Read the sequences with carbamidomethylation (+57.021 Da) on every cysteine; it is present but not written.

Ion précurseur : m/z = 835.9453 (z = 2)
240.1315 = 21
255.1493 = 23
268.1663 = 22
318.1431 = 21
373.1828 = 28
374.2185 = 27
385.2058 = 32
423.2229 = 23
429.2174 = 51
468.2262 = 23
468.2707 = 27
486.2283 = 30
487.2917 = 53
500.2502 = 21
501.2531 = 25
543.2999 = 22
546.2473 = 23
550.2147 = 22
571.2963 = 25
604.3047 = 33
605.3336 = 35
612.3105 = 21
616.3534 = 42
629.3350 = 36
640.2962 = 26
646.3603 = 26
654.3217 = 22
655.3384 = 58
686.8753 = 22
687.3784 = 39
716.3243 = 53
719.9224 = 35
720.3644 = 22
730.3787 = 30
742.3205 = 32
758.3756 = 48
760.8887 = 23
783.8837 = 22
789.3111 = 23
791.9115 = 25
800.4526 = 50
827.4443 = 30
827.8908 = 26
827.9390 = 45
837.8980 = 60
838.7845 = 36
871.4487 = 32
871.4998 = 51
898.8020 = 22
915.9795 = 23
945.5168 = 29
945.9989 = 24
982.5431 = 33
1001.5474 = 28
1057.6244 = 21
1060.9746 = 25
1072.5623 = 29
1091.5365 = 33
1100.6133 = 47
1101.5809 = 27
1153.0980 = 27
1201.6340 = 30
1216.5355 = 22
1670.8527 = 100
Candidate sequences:
- WLEAATQALAEIQAR, probability 99%
Protein match: tRNA dimethylallyltransferase (miaA, B8GXU1)
Neutral mass: 1669.876 Da
Order not fixed by the main ion series: W1-E3, T6-Q7, Q13-R15
Fragment annotation:
240.1315 = 21 "?"
255.1493 = 23 "?"
268.1663 = 22 "?"
318.1431 = 21 "?"
373.1828 = 28 "?"
374.2185 = 27 "y3+"
385.2058 = 32 "?"
423.2229 = 23 "?"
429.2174 = 51 "b3+"
468.2262 = 23 "?"
468.2707 = 27 "?"
486.2283 = 30 "?"
487.2917 = 53 "y4+"
500.2502 = 21 "b4+"
501.2531 = 25 "?"
543.2999 = 22 "?"
546.2473 = 23 "?"
550.2147 = 22 "?"
571.2963 = 25 "b5+"
604.3047 = 33 "?"
605.3336 = 35 "?"
612.3105 = 21 "?"
616.3534 = 42 "y5+"
629.3350 = 36 "?"
640.2962 = 26 "?"
646.3603 = 26 "?"
654.3217 = 22 "b6-H2O+"
655.3384 = 58 "?"
686.8753 = 22 "?"
687.3784 = 39 "y6+"
716.3243 = 53 "?"
719.9224 = 35 "?"
720.3644 = 22 "?"
730.3787 = 30 "?"
742.3205 = 32 "?"
758.3756 = 48 "?"
760.8887 = 23 "?"
783.8837 = 22 "?"
789.3111 = 23 "?"
791.9115 = 25 "?"
800.4526 = 50 "y7+"
827.4443 = 30 "precursor-NH3++"
827.8908 = 26 "?"
827.9390 = 45 "precursor-NH3++ isotope"
837.8980 = 60 "?"
838.7845 = 36 "?"
871.4487 = 32 "?"
871.4998 = 51 "y8+"
898.8020 = 22 "?"
915.9795 = 23 "?"
945.5168 = 29 "?"
945.9989 = 24 "?"
982.5431 = 33 "y9-NH3+"
1001.5474 = 28 "?"
1057.6244 = 21 "?"
1060.9746 = 25 "?"
1072.5623 = 29 "?"
1091.5365 = 33 "?"
1100.6133 = 47 "y10+"
1101.5809 = 27 "?"
1153.0980 = 27 "?"
1201.6340 = 30 "?"
1216.5355 = 22 "?"
1670.8527 = 100 "?"

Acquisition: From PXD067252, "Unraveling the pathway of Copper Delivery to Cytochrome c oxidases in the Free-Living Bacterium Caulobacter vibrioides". The sample originates from Caulobacter vibrioides NA1000. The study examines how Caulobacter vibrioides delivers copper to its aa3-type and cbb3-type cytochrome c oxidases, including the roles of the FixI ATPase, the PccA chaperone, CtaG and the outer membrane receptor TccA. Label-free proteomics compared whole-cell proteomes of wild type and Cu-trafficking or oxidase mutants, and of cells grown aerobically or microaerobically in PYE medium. The digest was prepared with trypsin. For these measurements the instrument was timsTOF Pro.